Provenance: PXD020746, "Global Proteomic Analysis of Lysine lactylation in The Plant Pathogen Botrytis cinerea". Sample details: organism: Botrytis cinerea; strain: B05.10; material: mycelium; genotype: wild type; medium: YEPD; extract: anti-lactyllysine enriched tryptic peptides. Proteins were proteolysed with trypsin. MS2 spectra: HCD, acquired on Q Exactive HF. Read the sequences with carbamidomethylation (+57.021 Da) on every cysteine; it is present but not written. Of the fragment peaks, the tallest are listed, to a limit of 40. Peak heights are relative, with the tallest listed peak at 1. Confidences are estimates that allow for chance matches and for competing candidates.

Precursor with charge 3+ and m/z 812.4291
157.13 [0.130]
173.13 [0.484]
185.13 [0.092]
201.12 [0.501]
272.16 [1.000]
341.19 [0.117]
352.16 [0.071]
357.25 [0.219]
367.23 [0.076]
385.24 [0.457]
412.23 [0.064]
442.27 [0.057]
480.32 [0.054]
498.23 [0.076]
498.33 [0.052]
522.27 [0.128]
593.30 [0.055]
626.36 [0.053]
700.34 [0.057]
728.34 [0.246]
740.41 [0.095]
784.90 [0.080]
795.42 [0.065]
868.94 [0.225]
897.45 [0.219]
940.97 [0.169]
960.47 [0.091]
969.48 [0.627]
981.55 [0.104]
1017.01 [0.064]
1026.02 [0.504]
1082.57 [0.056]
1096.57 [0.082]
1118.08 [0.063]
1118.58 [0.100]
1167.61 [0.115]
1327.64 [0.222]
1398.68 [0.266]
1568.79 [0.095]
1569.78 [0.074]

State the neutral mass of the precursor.
2434.265 Da, where the mass equals 3 times (m/z − 1.00728).

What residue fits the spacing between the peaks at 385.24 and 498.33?
Difference 113.09, in line with leucine or isoleucine (L/I) (residue mass 113.08).

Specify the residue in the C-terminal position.
It is lysine (K).

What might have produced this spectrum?
TVAIIGSGPAGLACADQLNK[+86.0368]AGHK 90%

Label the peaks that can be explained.
157.13,AI-CO internal
173.13,a2
185.13,AI internal
201.12,b2
272.16,b3
341.19,y3
357.25,a4
367.23,b4-H2O
385.24,b4
412.23,y4
442.27,LNK[+86.0368] internal
480.32,b5-H2O
498.33,b5
626.36,y5
740.41,y6
784.90,y14 2+
868.94,y16 2+
897.45,y17 2+
940.97,y18 2+
960.47,y19-H2O 2+
969.48,y19 2+
981.55,y8
1017.01,y20-H2O 2+
1026.02,y20 2+
1082.57,y21 2+
1096.57,y9
1118.08,y22 2+
1118.58,y22 2+ 13C
1167.61,y10
1327.64,y11
1398.68,y12
1568.79,y14